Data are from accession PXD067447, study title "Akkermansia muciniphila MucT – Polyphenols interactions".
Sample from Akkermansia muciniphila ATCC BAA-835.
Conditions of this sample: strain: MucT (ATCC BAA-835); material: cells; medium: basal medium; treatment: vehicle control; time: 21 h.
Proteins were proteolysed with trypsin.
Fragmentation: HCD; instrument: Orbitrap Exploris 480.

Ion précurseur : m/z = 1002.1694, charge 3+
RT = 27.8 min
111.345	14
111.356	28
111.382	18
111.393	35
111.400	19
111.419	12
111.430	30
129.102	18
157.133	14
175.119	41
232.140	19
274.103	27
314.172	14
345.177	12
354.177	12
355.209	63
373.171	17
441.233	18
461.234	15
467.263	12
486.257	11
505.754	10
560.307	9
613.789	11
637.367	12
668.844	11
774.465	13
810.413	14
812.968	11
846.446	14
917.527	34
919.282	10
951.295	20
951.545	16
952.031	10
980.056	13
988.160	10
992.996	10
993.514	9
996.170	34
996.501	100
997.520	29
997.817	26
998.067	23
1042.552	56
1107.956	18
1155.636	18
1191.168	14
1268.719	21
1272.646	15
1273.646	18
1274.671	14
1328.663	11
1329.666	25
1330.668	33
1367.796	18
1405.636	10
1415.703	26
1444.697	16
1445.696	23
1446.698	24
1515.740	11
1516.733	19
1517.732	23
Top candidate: RLVHNALQSMEGIVTESEEGDSRYKR
Reliability: uncertain
Peaks accounted for: y1 (175.119) | y5^2 (355.209) | y7^2 (441.233) | y8^2 (505.754) | y10^2 (613.789) | b12^2 (668.844) | p-H2O^3 (996.170) | p-NH3^3 (996.501) | b25^2 (1415.703)
Probable second peptide in the scan: VAPQQIVIIPVTPKEESR/2 at m/z 1002.58, with b6 (637.367) | y9 (1042.552) | y10 (1155.636) | y11 (1268.719) | y12 (1367.796)